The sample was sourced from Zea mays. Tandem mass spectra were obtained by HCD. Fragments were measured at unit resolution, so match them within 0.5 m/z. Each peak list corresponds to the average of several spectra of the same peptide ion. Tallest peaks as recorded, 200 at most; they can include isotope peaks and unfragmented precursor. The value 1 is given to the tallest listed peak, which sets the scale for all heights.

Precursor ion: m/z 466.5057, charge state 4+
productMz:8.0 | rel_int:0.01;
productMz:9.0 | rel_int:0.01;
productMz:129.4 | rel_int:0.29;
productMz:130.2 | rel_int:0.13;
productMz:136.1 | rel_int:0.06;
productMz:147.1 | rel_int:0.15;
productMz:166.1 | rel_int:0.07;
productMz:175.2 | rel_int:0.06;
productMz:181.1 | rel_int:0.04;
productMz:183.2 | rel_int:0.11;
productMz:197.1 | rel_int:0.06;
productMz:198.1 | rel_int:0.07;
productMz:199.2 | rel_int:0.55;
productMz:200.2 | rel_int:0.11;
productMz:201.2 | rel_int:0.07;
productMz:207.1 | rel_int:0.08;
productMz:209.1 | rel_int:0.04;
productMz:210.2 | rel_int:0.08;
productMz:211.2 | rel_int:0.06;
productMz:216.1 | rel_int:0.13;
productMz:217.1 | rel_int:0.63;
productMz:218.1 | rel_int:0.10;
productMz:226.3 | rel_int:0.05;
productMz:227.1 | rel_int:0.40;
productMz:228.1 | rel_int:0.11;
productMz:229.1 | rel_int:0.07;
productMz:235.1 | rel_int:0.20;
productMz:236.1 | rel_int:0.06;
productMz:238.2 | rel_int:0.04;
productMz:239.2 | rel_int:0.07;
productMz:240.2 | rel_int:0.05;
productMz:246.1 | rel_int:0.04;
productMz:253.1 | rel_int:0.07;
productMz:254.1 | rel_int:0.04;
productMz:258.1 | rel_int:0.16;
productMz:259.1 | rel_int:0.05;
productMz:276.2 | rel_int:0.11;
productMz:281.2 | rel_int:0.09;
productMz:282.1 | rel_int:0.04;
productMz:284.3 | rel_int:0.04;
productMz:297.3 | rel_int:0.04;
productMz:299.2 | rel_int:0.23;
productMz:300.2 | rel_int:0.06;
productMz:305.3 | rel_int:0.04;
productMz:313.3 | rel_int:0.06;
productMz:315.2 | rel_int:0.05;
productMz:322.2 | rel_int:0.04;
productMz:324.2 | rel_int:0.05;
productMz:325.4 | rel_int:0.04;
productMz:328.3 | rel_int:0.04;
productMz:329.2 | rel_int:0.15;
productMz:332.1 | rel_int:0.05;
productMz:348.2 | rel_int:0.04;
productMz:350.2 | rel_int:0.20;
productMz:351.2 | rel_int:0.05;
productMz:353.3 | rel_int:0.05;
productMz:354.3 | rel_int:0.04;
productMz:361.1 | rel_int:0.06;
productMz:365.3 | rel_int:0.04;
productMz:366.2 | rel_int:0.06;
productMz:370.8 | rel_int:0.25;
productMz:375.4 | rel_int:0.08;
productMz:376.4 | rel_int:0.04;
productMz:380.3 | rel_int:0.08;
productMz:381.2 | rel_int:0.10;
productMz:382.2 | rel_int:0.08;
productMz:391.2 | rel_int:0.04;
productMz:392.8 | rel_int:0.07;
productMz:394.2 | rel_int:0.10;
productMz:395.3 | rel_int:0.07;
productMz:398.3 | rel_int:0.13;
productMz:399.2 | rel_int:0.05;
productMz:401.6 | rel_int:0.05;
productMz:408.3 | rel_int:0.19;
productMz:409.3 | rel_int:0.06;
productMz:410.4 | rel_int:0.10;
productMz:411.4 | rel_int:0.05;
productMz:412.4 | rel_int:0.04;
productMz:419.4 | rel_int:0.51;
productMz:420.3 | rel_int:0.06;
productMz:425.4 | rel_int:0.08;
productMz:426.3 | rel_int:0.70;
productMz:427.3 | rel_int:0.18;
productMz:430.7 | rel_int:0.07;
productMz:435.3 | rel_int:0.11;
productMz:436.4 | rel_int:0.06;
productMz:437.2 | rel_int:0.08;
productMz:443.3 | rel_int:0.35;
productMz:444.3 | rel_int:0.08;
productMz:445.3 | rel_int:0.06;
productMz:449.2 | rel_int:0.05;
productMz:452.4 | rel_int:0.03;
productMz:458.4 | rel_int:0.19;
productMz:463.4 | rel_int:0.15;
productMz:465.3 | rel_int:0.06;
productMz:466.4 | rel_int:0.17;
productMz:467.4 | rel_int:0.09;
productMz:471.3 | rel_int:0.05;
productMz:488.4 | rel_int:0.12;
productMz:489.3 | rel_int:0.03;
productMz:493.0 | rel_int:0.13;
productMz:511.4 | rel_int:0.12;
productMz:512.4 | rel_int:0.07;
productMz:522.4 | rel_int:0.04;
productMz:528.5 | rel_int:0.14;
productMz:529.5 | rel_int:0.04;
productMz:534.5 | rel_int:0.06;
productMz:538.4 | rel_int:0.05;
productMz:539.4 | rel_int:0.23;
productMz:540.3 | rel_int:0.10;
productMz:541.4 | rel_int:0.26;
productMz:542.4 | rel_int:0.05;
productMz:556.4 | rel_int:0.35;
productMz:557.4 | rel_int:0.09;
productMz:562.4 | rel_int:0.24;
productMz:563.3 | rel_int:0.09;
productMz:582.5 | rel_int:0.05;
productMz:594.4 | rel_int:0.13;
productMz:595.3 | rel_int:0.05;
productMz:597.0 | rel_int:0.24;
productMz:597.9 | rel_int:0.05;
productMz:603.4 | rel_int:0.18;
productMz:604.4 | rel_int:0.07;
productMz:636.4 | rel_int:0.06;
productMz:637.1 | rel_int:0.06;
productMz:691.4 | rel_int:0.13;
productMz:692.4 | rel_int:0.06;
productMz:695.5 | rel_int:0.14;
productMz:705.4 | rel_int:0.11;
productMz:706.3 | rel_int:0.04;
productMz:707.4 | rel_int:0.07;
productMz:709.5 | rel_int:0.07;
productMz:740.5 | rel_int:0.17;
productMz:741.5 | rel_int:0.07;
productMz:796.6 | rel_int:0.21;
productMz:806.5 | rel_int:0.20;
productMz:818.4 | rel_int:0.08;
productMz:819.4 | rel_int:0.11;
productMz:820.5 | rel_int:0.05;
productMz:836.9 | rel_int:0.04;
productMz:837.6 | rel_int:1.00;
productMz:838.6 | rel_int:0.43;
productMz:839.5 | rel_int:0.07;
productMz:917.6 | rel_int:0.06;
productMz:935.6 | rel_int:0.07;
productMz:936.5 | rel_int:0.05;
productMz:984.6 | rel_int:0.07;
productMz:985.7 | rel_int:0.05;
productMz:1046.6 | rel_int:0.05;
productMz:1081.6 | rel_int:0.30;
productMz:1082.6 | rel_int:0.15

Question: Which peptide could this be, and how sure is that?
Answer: KVTNLPEPFPHDLVEK [very strong, 99%]

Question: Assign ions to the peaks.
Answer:
147.1	y1
210.2	b2-H2O
276.2	y2
329.2	b3 or y8^3+
370.8	y6^2+
375.4	y3
419.4	y7^2+
426.3	b4-NH3
427.3	b4-NH3 isotope
443.3	b4
444.3	b4 isotope
488.4	y4
489.3	y4 isotope
493.0	y8^2+
539.4	b5-NH3
540.3	b5-NH3 isotope
541.4	y9^2+
556.4	b5
557.4	b5 isotope
562.4	b10^2+
597.0	y10-H2O^2+
603.4	y5
604.4	y5 isotope
740.5	y6
741.5	y6 isotope
818.4	y14^2+
819.4	y7-H2O
837.6	y7
838.6	y7 isotope
984.6	y8
985.7	y8 isotope
1081.6	y9
1082.6	y9 isotope